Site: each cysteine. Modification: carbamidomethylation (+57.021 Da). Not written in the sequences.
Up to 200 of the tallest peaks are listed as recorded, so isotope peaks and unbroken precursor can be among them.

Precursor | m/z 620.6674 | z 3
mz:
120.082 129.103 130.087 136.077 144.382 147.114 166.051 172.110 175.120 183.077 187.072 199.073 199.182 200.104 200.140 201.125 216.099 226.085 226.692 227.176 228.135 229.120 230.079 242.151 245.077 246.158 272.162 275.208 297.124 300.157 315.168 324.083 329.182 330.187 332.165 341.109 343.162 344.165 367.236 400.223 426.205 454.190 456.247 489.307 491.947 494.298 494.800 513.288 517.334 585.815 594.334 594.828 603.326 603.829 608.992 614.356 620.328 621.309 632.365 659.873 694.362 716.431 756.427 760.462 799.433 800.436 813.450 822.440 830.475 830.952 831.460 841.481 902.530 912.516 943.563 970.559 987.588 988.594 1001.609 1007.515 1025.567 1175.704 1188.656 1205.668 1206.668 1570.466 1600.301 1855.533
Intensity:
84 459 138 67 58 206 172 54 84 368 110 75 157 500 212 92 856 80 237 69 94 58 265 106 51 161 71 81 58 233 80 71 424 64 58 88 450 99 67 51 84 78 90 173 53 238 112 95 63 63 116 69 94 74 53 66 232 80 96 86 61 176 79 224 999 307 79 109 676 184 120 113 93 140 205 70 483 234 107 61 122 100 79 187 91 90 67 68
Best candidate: AQNDLIW[Dioxidation]NIKDELKK
Posterior probability: 0.90
Molecular formula: C82H134N22O27 | Theoretical neutral mass: 1858.9789 Da | Share of listed intensity explained: 37% | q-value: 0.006 | From protein: Poly [ADP-ribose] polymerase 1 (PARP1, P09874) | Protein positions: 240-254 | Observed mass: 1858.980 Da | Stretches of unproven order: A1-Q2, N3-L5, N8-I9, E12-L13
Assigned peaks: 147.114 [y1], 275.208 [y2], 517.334 [y4], 632.365 [y5], 760.462 [y6], 987.588 [y8], 494.298 [y8++], 1205.668 [y9], 603.326 [y9++], 659.873 [y10++], 830.952 [y13++], 200.104 [b2], 129.103 [y1-H2O], 130.087 [y1-NH3], 614.356 [y5-H2O], 970.559 [y8-NH3], 594.334 [y9-H2O++], 822.440 [y13-NH3++], 183.077 [b2-NH3], 297.124 [b3-NH3], 172.110 [a2], 343.162 [int NDL], 456.247 [int NDLI], 344.165 [int NDL isotope], 494.800 [y8++ isotope], 603.829 [y9++ isotope], 831.460 [y13++ isotope], 988.594 [y8 isotope], 1206.668 [y9 isotope]

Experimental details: Sample source (organism): Homo sapiens. The study asks how G-quadruplex structures in core promoter DNA influence transcription by identifying nuclear proteins that bind a biotin-labeled G4-forming core promoter DNA. Pull-downs with HEK293T nuclear extract were done with or without the G4-stabilizing ligand TMPyP4 (20 µM). Digestion protease: trypsin. MS/MS on Orbitrap Exploris 480, fragmentation by HCD.